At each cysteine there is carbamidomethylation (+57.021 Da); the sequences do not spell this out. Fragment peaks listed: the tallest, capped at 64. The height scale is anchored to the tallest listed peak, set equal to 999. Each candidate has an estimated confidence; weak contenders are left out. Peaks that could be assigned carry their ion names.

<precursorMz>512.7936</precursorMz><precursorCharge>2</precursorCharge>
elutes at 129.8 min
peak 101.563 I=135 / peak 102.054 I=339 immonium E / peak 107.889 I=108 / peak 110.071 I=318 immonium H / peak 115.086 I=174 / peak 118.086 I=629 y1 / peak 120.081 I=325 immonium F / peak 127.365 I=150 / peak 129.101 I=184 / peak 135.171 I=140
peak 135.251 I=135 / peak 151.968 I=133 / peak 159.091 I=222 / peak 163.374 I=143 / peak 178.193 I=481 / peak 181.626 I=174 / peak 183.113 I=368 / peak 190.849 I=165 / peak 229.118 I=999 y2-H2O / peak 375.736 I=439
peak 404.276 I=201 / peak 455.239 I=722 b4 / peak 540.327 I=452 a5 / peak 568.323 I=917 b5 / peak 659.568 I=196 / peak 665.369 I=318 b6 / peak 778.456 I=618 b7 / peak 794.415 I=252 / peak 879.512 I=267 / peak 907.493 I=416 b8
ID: LGFHLPLEV, 99%
Molecular formula: C50H77N11O12; Error: -2.6 ppm; Share of listed intensity explained: 60%; Backbone bonds with an ion: 5 of 8; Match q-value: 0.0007; Taxon: Homo sapiens; Precursor neutral mass: 1023.573 Da; Residues the ladder does not order: L1-H4

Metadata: The sample was prepared from Homo sapiens. Recorded for this sample: material: retinal pigment epithelium, organelle-enriched fraction; clinical group: no AMD (Minnesota Grading System stage 1). Enzyme used for proteolysis: trypsin. Instrument | Orbitrap Fusion Lumos.